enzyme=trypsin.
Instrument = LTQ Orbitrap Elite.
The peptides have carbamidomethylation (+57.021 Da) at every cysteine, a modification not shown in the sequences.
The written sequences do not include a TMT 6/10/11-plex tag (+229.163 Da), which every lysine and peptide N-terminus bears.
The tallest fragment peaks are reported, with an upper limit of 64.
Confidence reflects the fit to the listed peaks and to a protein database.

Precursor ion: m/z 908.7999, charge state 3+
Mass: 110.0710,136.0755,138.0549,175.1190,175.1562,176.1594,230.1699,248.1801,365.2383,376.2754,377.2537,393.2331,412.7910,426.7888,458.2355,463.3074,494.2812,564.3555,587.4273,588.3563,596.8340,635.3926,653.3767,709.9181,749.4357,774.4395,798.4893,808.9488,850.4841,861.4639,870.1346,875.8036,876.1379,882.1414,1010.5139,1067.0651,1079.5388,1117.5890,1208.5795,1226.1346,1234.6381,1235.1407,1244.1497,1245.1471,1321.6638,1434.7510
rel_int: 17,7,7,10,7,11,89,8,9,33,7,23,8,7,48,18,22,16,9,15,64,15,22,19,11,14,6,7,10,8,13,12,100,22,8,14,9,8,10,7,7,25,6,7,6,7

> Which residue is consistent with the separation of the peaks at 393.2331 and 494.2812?
The spacing of 101.0481 matches threonine (T), whose residue mass is 101.0477.

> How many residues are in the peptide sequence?
Number of residues: 17.

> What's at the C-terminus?
The residue is lysine (K).

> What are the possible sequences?
YTPEKDILES[Phospho]CTNATSK [firm]

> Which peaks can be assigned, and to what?
m/z 376.2754: y1
m/z 463.3074: y2
m/z 564.3555: y3
m/z 635.3926: y4
m/z 749.4357: y5
m/z 850.4841: y6
m/z 1010.5139: y7
m/z 393.2331: b1
m/z 494.2812: b2
m/z 596.8340: b6++
m/z 653.3767: b7++
m/z 709.9181: b8++
m/z 774.4395: b9++
m/z 1079.5388: y8-H3PO4
m/z 1208.5795: y9-H3PO4
m/z 1321.6638: y10-H3PO4
m/z 1434.7510: y11-H3PO4
m/z 1067.0651: y15-H3PO4++
m/z 1117.5890: y16-H3PO4++
m/z 808.9488: b10-H3PO4++
m/z 365.2383: a1
m/z 876.1379: precursor-H3PO4+++
m/z 136.0755: Y immonium
m/z 230.1699: whole tag